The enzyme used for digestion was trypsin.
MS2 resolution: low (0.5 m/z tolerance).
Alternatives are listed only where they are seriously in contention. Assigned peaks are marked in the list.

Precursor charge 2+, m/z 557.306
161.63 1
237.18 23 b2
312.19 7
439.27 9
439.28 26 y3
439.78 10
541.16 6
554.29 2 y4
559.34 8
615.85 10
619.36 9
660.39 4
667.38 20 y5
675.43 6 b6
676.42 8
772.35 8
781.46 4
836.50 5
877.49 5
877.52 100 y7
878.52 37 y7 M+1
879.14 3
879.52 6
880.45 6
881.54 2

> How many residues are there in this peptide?
Its length is 9 residues.

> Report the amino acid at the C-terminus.
R (arginine).

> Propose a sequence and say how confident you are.
HVPIIDTYR [very strong, 99%]

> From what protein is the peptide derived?
NADPH-dependent aldose reductase GRE3 (GRE3, P38715), residues 145 to 153.

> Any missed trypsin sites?
Count: 0.